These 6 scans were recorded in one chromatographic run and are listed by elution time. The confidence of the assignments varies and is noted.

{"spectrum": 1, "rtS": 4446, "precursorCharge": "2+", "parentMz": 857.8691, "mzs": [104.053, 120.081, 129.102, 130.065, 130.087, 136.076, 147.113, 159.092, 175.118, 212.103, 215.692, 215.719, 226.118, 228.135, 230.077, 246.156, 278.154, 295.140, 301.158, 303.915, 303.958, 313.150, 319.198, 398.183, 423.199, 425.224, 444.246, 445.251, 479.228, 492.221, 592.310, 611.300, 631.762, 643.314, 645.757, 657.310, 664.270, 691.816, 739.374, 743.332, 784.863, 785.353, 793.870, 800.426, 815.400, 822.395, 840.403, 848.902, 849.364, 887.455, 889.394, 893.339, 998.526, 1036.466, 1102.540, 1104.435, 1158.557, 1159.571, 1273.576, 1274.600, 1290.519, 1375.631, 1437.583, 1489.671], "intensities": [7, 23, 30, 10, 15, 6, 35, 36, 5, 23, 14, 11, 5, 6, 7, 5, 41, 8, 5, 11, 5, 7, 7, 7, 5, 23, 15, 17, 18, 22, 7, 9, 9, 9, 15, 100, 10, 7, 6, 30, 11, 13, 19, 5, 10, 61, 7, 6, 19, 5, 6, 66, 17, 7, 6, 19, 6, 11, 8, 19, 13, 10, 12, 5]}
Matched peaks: 104.053: immonium M, 120.081: immonium F, 129.102: y1-H2O, 130.087: y1-NH3, 136.076: immonium Y, 147.113: y1, 159.092: immonium W, 212.103: int PN, 230.077: b2, 278.154: y2, 398.183: int PNW, 425.224: y3, 492.221: int GN(+0.98)YR, 611.300: y4, 645.757: b11++, 657.310: y10++, 743.332: y12++, 822.395: y6, 893.339: b8, 1104.435: b10, 1290.519: b11, 1437.583: b12
Leading candidate: NDGN(+0.98)YRGDPNWFMK, probability 0.98

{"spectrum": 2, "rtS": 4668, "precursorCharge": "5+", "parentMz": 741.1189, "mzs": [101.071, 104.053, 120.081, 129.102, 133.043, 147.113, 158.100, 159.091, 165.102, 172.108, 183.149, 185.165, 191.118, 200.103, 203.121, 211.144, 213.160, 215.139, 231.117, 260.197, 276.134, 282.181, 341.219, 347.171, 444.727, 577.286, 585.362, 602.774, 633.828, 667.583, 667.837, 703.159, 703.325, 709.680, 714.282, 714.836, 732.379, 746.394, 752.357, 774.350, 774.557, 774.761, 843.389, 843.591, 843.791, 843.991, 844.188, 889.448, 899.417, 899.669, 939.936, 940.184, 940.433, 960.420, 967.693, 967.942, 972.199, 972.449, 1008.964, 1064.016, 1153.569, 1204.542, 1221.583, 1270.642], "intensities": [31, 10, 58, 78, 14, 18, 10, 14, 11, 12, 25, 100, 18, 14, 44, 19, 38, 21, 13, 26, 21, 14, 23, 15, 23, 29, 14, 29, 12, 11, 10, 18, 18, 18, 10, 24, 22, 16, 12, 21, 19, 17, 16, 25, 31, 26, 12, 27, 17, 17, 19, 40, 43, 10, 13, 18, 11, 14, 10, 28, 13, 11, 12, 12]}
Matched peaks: 104.053: immonium M, 120.081: immonium F, 133.043: immonium C(cam), 159.091: immonium W, 203.121: a2, 231.117: b2, 602.774: y10++, 774.350: y6, 960.420: y8, 1204.542: y10
Leading candidate: MVTALGTHWHPEHFC(+57.02)C(+57.02)VSC(+57.02)GEPFGEEGFHER at M+1, probability 0.60

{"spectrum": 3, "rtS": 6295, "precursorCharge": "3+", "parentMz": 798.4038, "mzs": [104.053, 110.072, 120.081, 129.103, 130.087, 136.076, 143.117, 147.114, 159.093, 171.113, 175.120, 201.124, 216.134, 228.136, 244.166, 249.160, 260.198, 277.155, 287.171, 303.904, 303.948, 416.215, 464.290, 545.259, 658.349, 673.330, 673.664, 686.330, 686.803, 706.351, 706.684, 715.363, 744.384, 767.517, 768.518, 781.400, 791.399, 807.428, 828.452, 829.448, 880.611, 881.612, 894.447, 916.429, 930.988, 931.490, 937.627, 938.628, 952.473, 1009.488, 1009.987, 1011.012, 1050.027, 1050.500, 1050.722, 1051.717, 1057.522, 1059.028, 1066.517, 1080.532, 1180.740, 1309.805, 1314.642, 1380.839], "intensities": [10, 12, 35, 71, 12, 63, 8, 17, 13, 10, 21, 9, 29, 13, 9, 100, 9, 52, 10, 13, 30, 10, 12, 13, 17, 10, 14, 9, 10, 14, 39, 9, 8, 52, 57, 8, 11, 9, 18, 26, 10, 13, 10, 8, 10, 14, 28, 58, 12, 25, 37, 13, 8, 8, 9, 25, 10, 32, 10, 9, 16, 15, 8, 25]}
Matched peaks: 104.053: immonium M, 110.072: immonium H, 120.081: immonium F, 129.103: y1-H2O, 130.087: y1-NH3, 136.076: immonium Y, 147.114: y1, 249.160: a2, 260.198: y2, 277.155: b2, 464.290: y4, 673.330: y18+++, 673.664: y18+++ isotope, 706.351: y19+++, 952.473: y17++, 1009.488: y18++, 1009.987: y18++ isotope, 1050.027: y19-H2O++, 1050.500: y19-NH3++, 1059.028: y19++, 1066.517: y9
Leading candidate: YIVNGSHEAN(+0.98)KLQDMLDGFIK, probability 0.60; alternatively YIVN(+0.98)GSHEANKLQDMLDGFIK, probability 0.15
The site of the modification is ambiguous.

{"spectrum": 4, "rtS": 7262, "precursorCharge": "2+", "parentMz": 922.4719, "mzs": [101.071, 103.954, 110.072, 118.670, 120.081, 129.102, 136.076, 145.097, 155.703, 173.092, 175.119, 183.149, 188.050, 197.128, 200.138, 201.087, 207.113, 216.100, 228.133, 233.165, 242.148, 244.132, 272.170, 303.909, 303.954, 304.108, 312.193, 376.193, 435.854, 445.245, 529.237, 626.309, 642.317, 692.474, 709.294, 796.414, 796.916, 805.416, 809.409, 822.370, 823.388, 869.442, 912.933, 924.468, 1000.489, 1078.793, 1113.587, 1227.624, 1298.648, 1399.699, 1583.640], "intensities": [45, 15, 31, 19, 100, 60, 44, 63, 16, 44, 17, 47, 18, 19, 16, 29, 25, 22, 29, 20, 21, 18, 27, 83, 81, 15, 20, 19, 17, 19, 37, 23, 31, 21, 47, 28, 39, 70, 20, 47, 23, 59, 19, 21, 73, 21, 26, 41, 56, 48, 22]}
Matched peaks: 120.081: immonium F, 175.119: y1, 207.113: a2, 312.193: int PLT, 445.245: b4, 529.237: y5, 642.317: y6, 796.414: y15-H2O++, 796.916: y15-NH3++, 805.416: y15++, 869.442: y8, 1000.489: y9, 1113.587: y10, 1227.624: y11, 1298.648: y12, 1399.699: y13
Leading candidate: FSPLTANLMNLLAEN(-17.03)GR, probability 0.70

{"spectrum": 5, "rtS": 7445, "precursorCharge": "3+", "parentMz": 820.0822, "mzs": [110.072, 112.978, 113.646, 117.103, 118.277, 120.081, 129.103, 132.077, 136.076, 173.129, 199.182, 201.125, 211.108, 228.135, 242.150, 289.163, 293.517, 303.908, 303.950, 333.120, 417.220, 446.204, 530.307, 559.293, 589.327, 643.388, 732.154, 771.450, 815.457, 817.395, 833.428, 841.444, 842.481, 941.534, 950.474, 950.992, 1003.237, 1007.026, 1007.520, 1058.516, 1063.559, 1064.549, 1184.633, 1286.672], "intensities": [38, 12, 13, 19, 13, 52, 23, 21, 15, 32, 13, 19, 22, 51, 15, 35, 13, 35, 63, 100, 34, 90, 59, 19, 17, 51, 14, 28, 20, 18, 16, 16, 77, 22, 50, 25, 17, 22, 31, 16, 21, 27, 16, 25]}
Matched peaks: 110.072: immonium H, 120.081: immonium F, 173.129: int VT-CO, 201.125: int VT, 242.150: int QL, 289.163: y3, 333.120: b2, 417.220: y4, 446.204: b3, 530.307: y5, 559.293: b4, 643.388: y6, 771.450: y7, 842.481: y8, 941.534: y9, 950.474: y17++, 1007.026: y18++, 1007.520: y18++ isotope, 1063.559: y19++, 1184.633: y11
Leading candidate: NW(+31.99)LLFAC(+57.02)HVTNEVAQLIQGGR, probability 0.90

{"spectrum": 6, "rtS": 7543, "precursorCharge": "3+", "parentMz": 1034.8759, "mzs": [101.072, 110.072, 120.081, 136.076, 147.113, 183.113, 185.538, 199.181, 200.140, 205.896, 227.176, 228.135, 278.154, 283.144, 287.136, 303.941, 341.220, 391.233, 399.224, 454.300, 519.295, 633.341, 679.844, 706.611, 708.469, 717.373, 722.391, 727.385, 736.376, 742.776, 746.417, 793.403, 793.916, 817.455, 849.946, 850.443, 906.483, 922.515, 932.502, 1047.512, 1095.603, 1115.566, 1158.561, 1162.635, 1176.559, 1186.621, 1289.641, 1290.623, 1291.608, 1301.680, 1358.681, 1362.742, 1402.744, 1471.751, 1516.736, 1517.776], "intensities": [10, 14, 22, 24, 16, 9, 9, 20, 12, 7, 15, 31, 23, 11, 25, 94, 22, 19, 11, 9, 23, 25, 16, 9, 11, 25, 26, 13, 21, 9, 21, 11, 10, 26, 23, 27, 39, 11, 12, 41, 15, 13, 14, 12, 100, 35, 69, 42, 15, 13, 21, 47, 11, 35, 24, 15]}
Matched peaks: 110.072: immonium H, 120.081: immonium F, 136.076: immonium Y, 147.113: y1, 199.181: int LI-CO, 200.140: int IN-CO, 227.176: int LI, 228.135: int IN, 278.154: y2, 283.144: a2, 341.220: int LIN, 391.233: y3, 399.224: int PSTI, 454.300: int LINL, 519.295: y5, 633.341: y6, 679.844: b13++, 717.373: b6, 727.385: b14-H2O++, 736.376: b14++, 746.417: y7, 817.455: y8, 849.946: b16++, 850.443: b16++ isotope, 906.483: b17++, 932.502: y9, 1047.512: y10, 1115.566: b10, 1158.561: y11-H2O, 1176.559: y11, 1186.621: b11, 1289.641: y12, 1358.681: b13, 1402.744: y13, 1471.751: b14
Leading candidate: FYGVLHPSTIAN(+0.98)GLINLIEDDALNGAIMK at M+2, probability 0.90

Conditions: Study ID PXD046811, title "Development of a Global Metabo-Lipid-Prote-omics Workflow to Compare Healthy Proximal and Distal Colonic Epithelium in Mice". Taxon: Mus musculus. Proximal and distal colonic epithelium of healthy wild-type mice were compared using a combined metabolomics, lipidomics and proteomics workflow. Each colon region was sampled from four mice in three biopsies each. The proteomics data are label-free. MTBE/MeOH/NH4Cl extraction; protein pellet lysed in urea, reduced, alkylated, trypsin digested, C18 desalted; nanoLC Q Exactive HF-X, DDA, positive mode. Experimental condition: genotype: wild type; health: healthy. Digestion enzyme: trypsin. Instrument and fragmentation method: Q Exactive HF-X, HCD.